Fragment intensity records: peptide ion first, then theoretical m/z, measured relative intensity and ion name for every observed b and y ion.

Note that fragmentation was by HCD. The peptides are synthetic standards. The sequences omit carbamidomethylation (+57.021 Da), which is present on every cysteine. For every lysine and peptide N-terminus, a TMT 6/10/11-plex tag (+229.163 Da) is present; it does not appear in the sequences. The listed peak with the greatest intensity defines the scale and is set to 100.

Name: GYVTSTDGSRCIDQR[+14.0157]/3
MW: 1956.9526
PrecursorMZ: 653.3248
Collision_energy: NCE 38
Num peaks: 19
189.1346 12 y1
287.1917 4 b1
317.1932 100 y2
432.2201 4 y3
450.2550 11 b2
503.2484 34 y8++
545.3042 2 y4
549.3234 12 b3
627.3198 4 b10++
650.3711 6 b4
705.3348 6 y5
707.3351 2 b11++
737.4031 3 b5
763.8772 1 b12++
821.3906 43 b13++
836.3914 1 y14++
838.4508 2 b6
885.4199 3 b14++
953.4777 14 b7

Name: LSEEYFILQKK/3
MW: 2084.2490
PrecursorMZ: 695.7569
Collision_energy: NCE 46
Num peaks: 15
343.2543 55 b1
376.2757 70 y1
430.2863 29 b2
431.2997 10 y3++
559.3289 44 b3
617.9180 5 y6++
688.3715 100 b4
733.5336 17 y2
851.4348 75 b5
861.5922 8 y3
974.6763 19 y4
998.5032 49 b6
1087.7604 7 y5
1111.5873 16 b7
1224.6714 7 b8

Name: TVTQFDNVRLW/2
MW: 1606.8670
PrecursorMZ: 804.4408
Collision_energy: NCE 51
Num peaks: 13
205.0972 19 y1
318.1812 8 y2
331.2179 100 b1
430.2863 62 b2
474.2823 8 y3
531.3340 49 b3
573.3508 6 y4
659.3926 37 b4
687.3937 17 y5
802.4206 2 y6
806.4610 5 b5
921.4879 19 b6
1035.5309 4 b7

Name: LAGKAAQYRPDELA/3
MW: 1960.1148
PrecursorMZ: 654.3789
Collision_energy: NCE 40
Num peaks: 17
203.1390 16 y2
343.2543 72 b1
414.2914 35 b2
414.7890 31 b4++
450.3076 32 b5++
471.3128 6 b3
485.8261 56 b6++
549.8554 100 b7++
631.3871 47 b8++
774.4226 19 y12++
809.9412 34 y13++
815.4775 4 b11++
863.4258 7 y7
879.9988 4 b12++
991.4843 9 y8
1062.5215 15 y9
1133.5586 18 y10